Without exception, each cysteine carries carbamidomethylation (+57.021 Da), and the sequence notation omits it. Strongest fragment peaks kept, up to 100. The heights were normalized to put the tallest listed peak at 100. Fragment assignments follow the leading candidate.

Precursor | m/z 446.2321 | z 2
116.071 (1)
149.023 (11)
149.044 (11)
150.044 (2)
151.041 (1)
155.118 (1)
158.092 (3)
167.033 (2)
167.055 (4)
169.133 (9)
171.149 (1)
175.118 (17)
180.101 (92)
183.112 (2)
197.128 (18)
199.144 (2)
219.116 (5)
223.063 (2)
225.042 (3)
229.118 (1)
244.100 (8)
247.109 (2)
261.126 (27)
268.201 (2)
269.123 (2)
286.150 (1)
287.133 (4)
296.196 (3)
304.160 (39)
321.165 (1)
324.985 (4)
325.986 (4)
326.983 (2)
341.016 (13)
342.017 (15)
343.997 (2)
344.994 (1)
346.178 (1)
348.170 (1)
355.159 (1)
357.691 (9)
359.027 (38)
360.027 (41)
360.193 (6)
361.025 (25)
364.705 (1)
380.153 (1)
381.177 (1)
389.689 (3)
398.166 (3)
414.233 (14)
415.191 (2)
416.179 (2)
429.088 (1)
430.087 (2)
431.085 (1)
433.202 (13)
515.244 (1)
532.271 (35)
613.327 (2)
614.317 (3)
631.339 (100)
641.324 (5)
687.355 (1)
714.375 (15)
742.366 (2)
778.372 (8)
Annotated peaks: y1 +R = 175.118; y2 +E = 304.160; y3 +E = 433.202; y4 +V = 532.271; y5 +V = 631.339; y6 +M(+15.99) = 778.372; y6²⁺ = 389.689; b2 +LM(+15.99) = 261.126; b3 +V = 360.193; y1-NH3 = 158.092; y2-H2O = 286.150; y2-NH3 = 287.133; y3-H2O = 415.191; y3-NH3 = 416.179; y4-NH3 = 515.244; y5-H2O = 613.327; y5-NH3 = 614.317; y6-CH4SO = 714.375; y6-CH4SO²⁺ = 357.691; y6-NH3²⁺ = 381.177; b2-CH4SO = 197.128; b3-CH4SO = 296.196; precursor-CH4SO²⁺ = 414.233; int(VV-CO) = 171.149; int(VV) = 199.144; int(M(+15.99)V-CO) = 219.116; int(VE) = 229.118; int(M(+15.99)V) = 247.109; int(M(+15.99)VV) = 346.178
Leading candidate: LM(+15.99)VVEER (near certain)
Modifications: oxidation on M2 | Calculated monoisotopic mass: 890.4532 Da | Mass error: -3.9 ppm | Protein's organism: Homo sapiens | Measured neutral mass: 890.450 Da

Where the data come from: Species: Homo sapiens. The protein sample was treated with trypsin for digestion. The experiment used HCD for fragmentation.